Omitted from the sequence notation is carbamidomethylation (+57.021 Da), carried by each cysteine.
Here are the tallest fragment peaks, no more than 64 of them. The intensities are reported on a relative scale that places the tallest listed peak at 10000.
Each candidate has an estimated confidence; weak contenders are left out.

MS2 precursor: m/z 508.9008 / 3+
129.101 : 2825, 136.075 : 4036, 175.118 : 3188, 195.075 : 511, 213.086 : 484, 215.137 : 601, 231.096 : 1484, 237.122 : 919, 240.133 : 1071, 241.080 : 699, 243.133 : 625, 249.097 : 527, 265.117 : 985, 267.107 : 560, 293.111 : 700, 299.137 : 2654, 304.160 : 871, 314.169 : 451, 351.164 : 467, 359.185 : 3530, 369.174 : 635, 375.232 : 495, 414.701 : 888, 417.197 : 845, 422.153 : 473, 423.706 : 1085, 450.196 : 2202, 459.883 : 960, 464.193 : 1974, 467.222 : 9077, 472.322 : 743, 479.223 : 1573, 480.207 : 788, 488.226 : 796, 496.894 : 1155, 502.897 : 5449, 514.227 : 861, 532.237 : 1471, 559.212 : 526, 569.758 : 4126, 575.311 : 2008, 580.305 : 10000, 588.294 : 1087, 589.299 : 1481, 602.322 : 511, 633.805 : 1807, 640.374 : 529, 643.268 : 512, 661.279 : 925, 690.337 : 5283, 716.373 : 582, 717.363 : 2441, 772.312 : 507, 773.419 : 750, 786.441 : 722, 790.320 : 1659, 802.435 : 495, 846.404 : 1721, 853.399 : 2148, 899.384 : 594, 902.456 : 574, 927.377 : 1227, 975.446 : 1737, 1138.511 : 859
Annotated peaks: 175.118 is y1 +R; 304.160 is y2 +E; 467.222 is y3 +Y; 580.305 is y4 +L; 717.363 is y5 +H; 359.185 is y5 2+; 846.404 is y6 +E; 423.706 is y6 2+; 975.446 is y7 +E; 488.226 is y7 2+; 1138.511 is y8 +Y; 569.758 is y8 2+; 633.805 is y9 2+ +K; 450.196 is y3-NH3; 414.701 is y6-H2O 2+; 479.223 is y7-H2O 2+; 241.080 is b2-H2O; 369.174 is b3-H2O; 532.237 is b4-H2O; 661.279 is b5-H2O; 790.320 is b6-H2O; 927.377 is b7-H2O; 464.193 is b7-H2O 2+; 231.096 is a2; 502.897 is parent-H2O 3+; 249.097 is internal EH-H2O; 265.117 is internal YE-CO; 267.107 is internal EH; 293.111 is internal YE; 422.153 is internal YEE; 559.212 is internal YEEH; 136.075 is immonium Y
Top candidate: EEKYEEHLYER
How sure: very strong, 99%
Could also be: none
Theoretical neutral mass: 1523.6892 Da
Mass error: -5.7 ppm
Protein: Glutathione S-transferase class-mu 26 kDa isozyme (P08515)
Taxon: Schistosoma japonicum
Peptide ends: one end was not made by the enzyme

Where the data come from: Origin (species): Mus musculus. Sample conditions: material: neutrophils; treatment: fMLP; bait GST-Rac1-G15A; extract: GST-Rac1-G15A pull-down, high-pH reversed-phase fractions. Protein digestion was performed with trypsin. The peptide ions were fragmented by HCD; the mass spectrometer was Orbitrap Fusion Lumos.